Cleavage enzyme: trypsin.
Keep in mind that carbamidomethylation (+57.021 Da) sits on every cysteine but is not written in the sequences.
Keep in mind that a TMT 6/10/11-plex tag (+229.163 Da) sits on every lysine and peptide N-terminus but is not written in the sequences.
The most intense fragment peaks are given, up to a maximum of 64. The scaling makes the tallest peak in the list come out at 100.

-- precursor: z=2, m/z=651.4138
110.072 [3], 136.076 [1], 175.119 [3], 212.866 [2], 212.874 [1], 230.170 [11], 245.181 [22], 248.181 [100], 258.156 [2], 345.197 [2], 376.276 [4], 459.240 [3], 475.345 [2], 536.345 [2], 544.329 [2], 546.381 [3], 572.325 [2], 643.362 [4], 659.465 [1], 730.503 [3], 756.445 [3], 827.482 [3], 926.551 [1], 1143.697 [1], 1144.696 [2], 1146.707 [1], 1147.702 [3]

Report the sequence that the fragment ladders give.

The neutral mass calculated from the precursor m/z 651.4138 and charge 2+ is 1300.813 Da.

Series: y; read from: C-terminus; start: water plus a proton (19.018):
y1 376.276: +357.258 = K(+229.16)
y2 475.345: +99.069 = V
y3 546.381: +71.036 = A
y4 659.465: +113.084 = L/I
y5 730.503: +71.038 = A
Difference between MH+ and the last y ion: 571.32 = residues left unassigned

b ladder as read from the N-terminus, with a proton (1.007) as the base:
b1 345.197: +344.190 = D with the terminal +229.16
b2 459.240: +114.043 = N
b3 572.325: +113.085 = L/I
b4 643.362: +71.037 = A
b5 756.445: +113.083 = L/I
b6 827.482: +71.037 = A
b7 926.551: +99.069 = V
Step from the final b ion to the whole peptide (MH+ - H2O): 357.26 = K(+229.16)

Peptide matched to the spectrum: DNIALAVK, computed mass 1300.812 Da. Caveat: nothing in these steps tells L from I.

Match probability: 99%
Assigned peaks: 230.170 tag ion; 345.197 b1; 376.276 y1; 459.240 b2; 475.345 y2; 544.329 a3; 546.381 y3; 572.325 b3; 643.362 b4; 659.465 y4; 730.503 y5; 756.445 b5; 827.482 b6; 926.551 b7